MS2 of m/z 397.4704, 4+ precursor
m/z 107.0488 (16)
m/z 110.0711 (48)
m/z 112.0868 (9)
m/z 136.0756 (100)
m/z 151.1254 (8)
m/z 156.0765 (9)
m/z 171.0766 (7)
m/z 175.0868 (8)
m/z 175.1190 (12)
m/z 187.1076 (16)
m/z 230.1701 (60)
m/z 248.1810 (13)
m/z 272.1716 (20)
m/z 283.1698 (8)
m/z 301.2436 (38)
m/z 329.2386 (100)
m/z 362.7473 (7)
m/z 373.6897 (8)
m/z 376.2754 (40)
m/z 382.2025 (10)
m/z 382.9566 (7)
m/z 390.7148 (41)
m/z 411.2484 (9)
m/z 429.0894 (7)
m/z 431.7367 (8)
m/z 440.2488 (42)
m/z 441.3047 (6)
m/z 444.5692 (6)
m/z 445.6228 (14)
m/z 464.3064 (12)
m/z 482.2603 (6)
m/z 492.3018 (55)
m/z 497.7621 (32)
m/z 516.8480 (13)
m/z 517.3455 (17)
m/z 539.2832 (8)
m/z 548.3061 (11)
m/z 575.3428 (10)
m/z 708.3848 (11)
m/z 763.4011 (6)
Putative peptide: (tmt)-VYTDVNTHRPR
Confidence: near certain
Alternative assignments: none
Modified residues: a TMT 6/10/11-plex tag on the N-terminus; Molecular formula: C66[13C]4H112N21[15N]O20; Calculated mass: 1585.8528 Da; Error: -0.2 ppm; Matched intensity: 74%; Neutral mass: 1585.852 Da; Residues the ladder does not order: N6-T7, H8-R9
Labelled peaks:
m/z 107.0488 (16) <unassigned>
m/z 110.0711 (48) <Imm-H>
m/z 112.0868 (9) <Imm-R-NH3>
m/z 136.0756 (100) <Imm-Y>
m/z 151.1254 (8) <unassigned>
m/z 156.0765 (9) <unassigned>
m/z 171.0766 (7) <unassigned>
m/z 175.0868 (8) <unassigned>
m/z 175.1190 (12) <y1>
m/z 187.1076 (16) <unassigned>
m/z 230.1701 (60) <whole tag>
m/z 248.1810 (13) <unassigned>
m/z 272.1716 (20) <y2>
m/z 283.1698 (8) <y4(2+)>
m/z 301.2436 (38) <a1>
m/z 329.2386 (100) <b1>
m/z 362.7473 (7) <unassigned>
m/z 373.6897 (8) <unassigned>
m/z 376.2754 (40) <unassigned>
m/z 382.2025 (10) <y6-NH3(2+)>
m/z 382.9566 (7) <unassigned>
m/z 390.7148 (41) <y6(2+)>
m/z 411.2484 (9) <y3-NH3>
m/z 429.0894 (7) <unassigned>
m/z 431.7367 (8) <y7-NH3(2+)>
m/z 440.2488 (42) <y7(2+)>
m/z 441.3047 (6) <unassigned>
m/z 444.5692 (6) <unassigned>
m/z 445.6228 (14) <unassigned>
m/z 464.3064 (12) <a2>
m/z 482.2603 (6) <unassigned>
m/z 492.3018 (55) <b2>
m/z 497.7621 (32) <y8(2+)>
m/z 516.8480 (13) <unassigned>
m/z 517.3455 (17) <unassigned>
m/z 539.2832 (8) <y9-H2O(2+)>
m/z 548.3061 (11) <y4-NH3>
m/z 575.3428 (10) <b3-H2O>
m/z 708.3848 (11) <unassigned>
m/z 763.4011 (6) <y6-NH3>

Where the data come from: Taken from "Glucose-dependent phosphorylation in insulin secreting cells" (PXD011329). Source organism: Rattus norvegicus. Sample conditions: strain: INS-1E; material: cell lysate; medium: Krebs-Ringer bicarbonate HEPES buffer; multiplexed conditions: high glucose 16.7 mM and low glucose 2.5 mM at 5, 30 and 60 min. Digestion protease: trypsin. The peptides were measured on LTQ Orbitrap Elite.